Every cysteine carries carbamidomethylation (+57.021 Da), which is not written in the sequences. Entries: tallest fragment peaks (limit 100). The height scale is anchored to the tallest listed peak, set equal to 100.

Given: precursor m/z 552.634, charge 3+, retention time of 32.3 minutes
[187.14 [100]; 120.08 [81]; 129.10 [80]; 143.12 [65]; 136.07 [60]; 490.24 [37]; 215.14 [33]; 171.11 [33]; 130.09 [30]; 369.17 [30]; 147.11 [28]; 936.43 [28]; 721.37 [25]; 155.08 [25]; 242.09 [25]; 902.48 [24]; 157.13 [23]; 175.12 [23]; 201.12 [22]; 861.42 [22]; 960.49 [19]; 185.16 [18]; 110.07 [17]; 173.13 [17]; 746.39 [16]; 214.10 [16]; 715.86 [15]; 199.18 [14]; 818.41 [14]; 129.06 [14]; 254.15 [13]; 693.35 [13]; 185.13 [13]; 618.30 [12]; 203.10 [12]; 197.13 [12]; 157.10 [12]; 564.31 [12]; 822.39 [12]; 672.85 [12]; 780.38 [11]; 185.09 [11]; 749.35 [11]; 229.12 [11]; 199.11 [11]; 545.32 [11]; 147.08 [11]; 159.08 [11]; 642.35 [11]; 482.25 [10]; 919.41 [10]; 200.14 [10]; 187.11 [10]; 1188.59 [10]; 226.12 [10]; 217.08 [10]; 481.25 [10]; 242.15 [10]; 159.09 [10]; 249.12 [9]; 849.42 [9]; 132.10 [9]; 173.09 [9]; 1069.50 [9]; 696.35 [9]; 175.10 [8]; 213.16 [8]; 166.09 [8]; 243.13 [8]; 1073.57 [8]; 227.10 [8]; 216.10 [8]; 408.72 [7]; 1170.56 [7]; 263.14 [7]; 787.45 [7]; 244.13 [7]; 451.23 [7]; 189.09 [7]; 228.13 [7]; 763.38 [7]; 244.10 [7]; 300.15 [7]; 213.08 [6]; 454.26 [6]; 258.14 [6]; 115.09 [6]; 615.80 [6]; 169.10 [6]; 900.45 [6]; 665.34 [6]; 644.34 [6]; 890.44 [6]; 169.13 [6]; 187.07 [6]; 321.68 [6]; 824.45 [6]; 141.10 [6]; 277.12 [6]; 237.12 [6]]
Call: TLPGVDIVDKQPSMR, 99%
Theoretical neutral mass: 1654.8712 Da; Intensity explained: 25%; Measured neutral mass: 1654.880 Da; Order not fixed by the main ion series: T1-L2, G4-V5, P12-M14
Labelled peaks:
| m/z | ion |
|---|---|
| 175.12 | y1 |
| 187.14 | a2 |
| 197.13 | b2-H2O |
| 215.14 | b2 |
| 254.15 | int PGV |
| 369.17 | int PGVD |
| 481.25 | y13+++ |
| 482.25 | int PGVDI |
| 490.24 | y4 |
| 618.30 | y5 |
| 672.85 | y12++ |
| 721.37 | y13++ |
| 746.39 | y6 |
| 861.42 | y7 |
| 960.49 | y8 |
| 1073.57 | y9 |
| 1188.59 | y10 |

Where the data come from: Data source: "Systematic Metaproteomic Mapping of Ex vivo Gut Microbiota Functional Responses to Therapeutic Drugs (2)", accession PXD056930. Recorded for this sample: organism: human gut metagenome; material: feces (ex vivo cultured gut microbiota). Proteins were subjected to digestion with trypsin. Instrument: Orbitrap Exploris 480 (fragmentation by HCD).